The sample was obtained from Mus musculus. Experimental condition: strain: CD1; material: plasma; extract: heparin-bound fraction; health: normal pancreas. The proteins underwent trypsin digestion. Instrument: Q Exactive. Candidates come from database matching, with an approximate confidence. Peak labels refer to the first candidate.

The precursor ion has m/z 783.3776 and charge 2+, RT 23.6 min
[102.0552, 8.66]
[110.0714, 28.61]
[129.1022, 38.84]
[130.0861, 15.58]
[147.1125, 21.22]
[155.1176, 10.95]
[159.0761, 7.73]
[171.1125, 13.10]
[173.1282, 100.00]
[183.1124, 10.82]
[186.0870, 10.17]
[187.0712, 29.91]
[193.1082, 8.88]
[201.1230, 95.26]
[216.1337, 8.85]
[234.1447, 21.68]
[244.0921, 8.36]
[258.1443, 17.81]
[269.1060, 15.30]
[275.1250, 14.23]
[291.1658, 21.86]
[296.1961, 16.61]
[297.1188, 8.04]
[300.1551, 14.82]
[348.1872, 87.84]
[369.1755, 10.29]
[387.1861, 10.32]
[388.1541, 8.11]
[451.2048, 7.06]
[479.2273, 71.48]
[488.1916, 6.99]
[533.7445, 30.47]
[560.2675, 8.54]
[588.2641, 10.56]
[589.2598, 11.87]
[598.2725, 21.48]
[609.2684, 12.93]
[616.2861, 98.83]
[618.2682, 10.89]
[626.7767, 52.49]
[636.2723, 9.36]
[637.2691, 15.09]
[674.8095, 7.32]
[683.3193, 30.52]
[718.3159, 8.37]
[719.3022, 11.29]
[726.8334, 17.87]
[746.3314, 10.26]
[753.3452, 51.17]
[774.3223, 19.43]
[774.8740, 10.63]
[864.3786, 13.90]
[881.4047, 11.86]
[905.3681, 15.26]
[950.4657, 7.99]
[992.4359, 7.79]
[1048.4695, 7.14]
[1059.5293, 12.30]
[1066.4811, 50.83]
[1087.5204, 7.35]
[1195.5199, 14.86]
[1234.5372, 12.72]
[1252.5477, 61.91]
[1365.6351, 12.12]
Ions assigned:
y1 +K 147.11
y2 +S 234.14
y3 +G 291.17
y4 +G 348.19
y5 +M 479.23
y6 +H 616.29
y7 +H 753.35
y8 +Q 881.40
y10 +GQ 1066.48
y10^2 533.74
y11 +E 1195.52
y12 +G 1252.55
y12^2 626.78
y13 +I 1365.64
y13^2 683.32
y14^2 +S 726.83
b2 +LS 201.12
b9 950.47
b10 +H 1087.52
y1-H2O 129.10
y1-NH3 130.09
y2-H2O 216.13
y8-NH3 864.38
y9-NH3 992.44
y10-H2O 1048.47
y11-H2O^2 589.26
y12-H2O 1234.54
y12-NH3^2 618.27
y13-NH3^2 674.81
y14-NH3^2 718.32
b2-H2O 183.11
b3-H2O 296.20
a2 173.13
a10 1059.53
int GE-CO 159.08
int IG 171.11
int GQ 186.09
int GE 187.07
int GEG 244.09
int SIG 258.14
int HM 269.11
int HH 275.13
int IGE 300.16
int SIGE 387.19
int GQQH 451.20
Imm-E 102.06
Imm-H 110.07
Sequence: LSIGEGQQHHMGGSK (near certain)
Formula: C64H104N22O22S
Calculated monoisotopic mass: 1564.7416 Da
Explained intensity: 86%
Bond coverage: 13 of 14
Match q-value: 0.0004
Source protein: Fibrinogen gamma chain (Fgg, Q8VCM7)
Position in protein: 417-431
Organism: Mus musculus